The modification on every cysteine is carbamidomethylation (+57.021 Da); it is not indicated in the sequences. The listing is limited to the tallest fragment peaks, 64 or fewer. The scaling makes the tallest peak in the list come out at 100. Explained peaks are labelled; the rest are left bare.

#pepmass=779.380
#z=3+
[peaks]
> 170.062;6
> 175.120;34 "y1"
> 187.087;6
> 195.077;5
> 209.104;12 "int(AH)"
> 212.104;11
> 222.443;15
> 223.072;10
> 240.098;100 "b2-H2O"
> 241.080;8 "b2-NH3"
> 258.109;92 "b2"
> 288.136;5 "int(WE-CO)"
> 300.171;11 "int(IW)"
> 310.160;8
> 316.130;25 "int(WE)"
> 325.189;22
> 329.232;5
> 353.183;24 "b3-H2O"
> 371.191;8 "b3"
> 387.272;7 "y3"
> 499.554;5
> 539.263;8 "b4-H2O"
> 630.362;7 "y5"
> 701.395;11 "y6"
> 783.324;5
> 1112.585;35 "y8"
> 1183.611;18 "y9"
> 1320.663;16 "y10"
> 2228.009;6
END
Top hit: EQIWEMQAHAGK[+226.0776]ANELVR [90%]
PTMs: biotinylation on K12 | Chemical formula: C101H158N30O30S2 | Matched intensity: 80% | Cleavages seen: 9 of 17 | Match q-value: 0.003 | From protein: Uncharacterized protein (SMACR_05559, A0A8S8ZTV1) | Protein positions: 159-176 | Measured neutral mass: 2335.118 Da | Order not fixed by the main ion series: E1-Q2, W4-A8, G11-K12, N14-E15, L16-V17

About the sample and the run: The sample was prepared from Sordaria macrospora. Mycelium grown 3 days in BMM, biotin pulse; lysis, Strep-Tactin affinity capture of biotinylated proteins, SDS-PAGE, in-gel trypsin digestion, C18 StageTips; nanoLC C18 on Q Exactive HF, data-dependent top10 HCD; MaxQuant LFQ. Conditions of this sample: material: mycelium, biotin affinity-enriched proteins; medium: Biomalt maize medium. The protein sample was treated with trypsin for digestion. Source instrument: Q Exactive HF. Fragments with a clear isotope pattern were recalculated as singly charged ions.